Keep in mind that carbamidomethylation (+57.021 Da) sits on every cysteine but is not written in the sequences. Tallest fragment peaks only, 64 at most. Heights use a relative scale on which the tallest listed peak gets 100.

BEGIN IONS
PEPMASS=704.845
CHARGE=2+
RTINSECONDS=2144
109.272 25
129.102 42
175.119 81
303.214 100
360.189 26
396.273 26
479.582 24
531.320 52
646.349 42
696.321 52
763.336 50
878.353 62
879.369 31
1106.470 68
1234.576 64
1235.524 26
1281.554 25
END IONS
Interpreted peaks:
- y1 +R, 175.119
- y2 +K, 303.214
- y4 +VE, 531.320
- y5 +D, 646.349
- b6, 763.336
- b7 +D, 878.353
- b9 +VE, 1106.470
- b10 +K, 1234.576
- parent-17^2, 696.321
ID: REQFSDDVEKR - 0.90
Backbone bonds with an ion: 4 of 10
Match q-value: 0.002

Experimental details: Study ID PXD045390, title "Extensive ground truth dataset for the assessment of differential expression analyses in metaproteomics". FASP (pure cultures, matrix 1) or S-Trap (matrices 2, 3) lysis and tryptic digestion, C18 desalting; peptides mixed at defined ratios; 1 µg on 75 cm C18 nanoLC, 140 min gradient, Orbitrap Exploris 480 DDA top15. Protein digestion was performed with trypsin. Instrument and fragmentation method: Orbitrap Exploris 480, HCD.